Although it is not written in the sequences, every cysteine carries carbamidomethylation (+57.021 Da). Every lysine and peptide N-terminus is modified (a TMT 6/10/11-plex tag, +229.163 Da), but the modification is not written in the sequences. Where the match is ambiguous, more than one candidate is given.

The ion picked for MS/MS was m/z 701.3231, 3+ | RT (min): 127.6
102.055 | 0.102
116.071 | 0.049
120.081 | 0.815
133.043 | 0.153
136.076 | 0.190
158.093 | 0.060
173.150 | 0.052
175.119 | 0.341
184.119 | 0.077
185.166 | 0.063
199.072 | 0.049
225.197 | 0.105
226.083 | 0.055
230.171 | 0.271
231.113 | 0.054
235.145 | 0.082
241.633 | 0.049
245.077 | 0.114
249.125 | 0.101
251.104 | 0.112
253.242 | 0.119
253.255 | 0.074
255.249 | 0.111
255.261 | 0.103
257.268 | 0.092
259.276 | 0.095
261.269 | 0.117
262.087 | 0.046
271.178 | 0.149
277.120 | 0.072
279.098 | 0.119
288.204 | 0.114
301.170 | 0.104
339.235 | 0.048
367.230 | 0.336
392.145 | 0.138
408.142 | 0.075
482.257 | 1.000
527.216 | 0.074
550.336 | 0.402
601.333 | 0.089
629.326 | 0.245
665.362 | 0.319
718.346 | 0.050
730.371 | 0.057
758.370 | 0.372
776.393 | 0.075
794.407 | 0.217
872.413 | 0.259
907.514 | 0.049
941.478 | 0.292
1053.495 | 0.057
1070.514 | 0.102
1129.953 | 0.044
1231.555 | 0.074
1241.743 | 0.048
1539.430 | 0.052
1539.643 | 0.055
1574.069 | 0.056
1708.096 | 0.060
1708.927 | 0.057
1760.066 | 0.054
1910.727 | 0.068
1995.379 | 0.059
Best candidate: HDFENCEFEDYVLR
Confidence: 99%
Modified residues: only the fixed ones
Chemical formula: C90[13C]4H133N22[15N]O30S
Intensity explained: 76%
Backbone bonds with an ion: 12 of 13
Protein match: NADH dehydrogenase [ubiquinone] 1 beta subcomplex subunit 7 (MGAL_10B074610, A0A8B6F5Y0)
Position in protein: 89-102
Observed mass: 2100.947 Da
Order taken from the database: Y11-V12
Interpreted peaks:
102.055: immonium E
120.081: immonium F
133.043: immonium C(cam)
136.076: immonium Y
158.093: y1-NH3
175.119: y1
184.119: b1++
230.171: whole tag
241.633: b2++
245.077: internal ED
249.125: internal FE-CO
251.104: internal DY-CO
271.178: y2-NH3
277.120: internal FE
279.098: internal DY
288.204: y2
339.235: a1
367.230: b1
392.145: internal DFE
408.142: internal EDY
482.257: b2
550.336: y4
601.333: a3
629.326: b3
665.362: y5
730.371: a4
758.370: b4
776.393: y6-H2O
794.407: y6
872.413: b5
941.478: y7
1053.495: y8-NH3
1070.514: y8

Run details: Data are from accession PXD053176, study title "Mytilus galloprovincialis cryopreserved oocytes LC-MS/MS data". Taxonomy: Mytilus galloprovincialis. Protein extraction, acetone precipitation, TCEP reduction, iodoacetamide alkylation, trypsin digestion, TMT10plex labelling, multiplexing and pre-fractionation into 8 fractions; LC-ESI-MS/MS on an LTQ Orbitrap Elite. Recorded for this sample: material: oocytes; multiplexed conditions: seawater control, DMSO 1.5 M, ethylene glycol 1.5 M, each cryoprotectant with flash freezing or monitored slow freezing; fraction: 2. Peptides were generated by digestion with trypsin. What were the spectra measured on? LTQ Orbitrap Elite.